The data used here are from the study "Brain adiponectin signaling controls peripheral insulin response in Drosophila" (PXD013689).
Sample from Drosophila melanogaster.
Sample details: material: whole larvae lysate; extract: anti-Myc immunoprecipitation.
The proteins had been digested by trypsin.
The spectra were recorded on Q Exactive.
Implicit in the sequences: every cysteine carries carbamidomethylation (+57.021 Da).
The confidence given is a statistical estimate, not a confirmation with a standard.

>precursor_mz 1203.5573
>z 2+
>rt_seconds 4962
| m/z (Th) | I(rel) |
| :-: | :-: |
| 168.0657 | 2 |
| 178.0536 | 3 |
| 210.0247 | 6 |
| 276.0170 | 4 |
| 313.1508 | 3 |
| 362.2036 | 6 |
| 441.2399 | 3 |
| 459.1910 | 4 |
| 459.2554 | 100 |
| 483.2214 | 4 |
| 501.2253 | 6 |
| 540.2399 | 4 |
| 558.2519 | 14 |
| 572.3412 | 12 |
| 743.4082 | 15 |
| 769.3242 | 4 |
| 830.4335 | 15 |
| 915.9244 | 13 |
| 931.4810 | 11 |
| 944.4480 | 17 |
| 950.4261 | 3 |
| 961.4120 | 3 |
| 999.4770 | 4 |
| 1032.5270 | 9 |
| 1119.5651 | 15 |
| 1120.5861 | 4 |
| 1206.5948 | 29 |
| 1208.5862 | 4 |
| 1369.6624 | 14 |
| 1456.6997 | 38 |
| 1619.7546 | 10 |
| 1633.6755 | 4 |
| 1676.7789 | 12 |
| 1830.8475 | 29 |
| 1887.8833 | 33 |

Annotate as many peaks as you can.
{"362.2036": "y4", "459.2554": "y5 +P", "572.3412": "y6 +L", "743.4082": "y8 +GN", "830.4335": "y9 +S", "931.4810": "y10 +T", "1032.5270": "y11 +T", "1119.5651": "y12 +S", "1206.5948": "y13 +S", "1369.6624": "y14 +Y", "1456.6997": "y15 +S", "1619.7546": "y16 +Y", "1676.7789": "y17 +G", "1830.8475": "y19 +PG", "915.9244": "y19 2+", "1887.8833": "y20 +G", "944.4480": "y20 2+", "950.4261": "b11", "441.2399": "y5-H2O", "999.4770": "y22-H2O 2+", "501.2253": "b6-H2O", "558.2519": "b7-H2O", "313.1508": "int PGGT"}

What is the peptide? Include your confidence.
TSTTGAGPGGYSYSSTTSGNLPGGTK
Confidence in the match: 99%

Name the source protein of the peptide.
Protein anoxia up-regulated (fau, C0HK95), residues 98 to 123.

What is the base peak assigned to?
You are looking at y5 at m/z 459.2554, which corresponds to the last 5 residues (PGGTK), charge 1+.

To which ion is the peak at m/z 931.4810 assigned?
m/z 931.4810 is due to y10, that is, the last 10 residues (TSGNLPGGTK), charge 1+.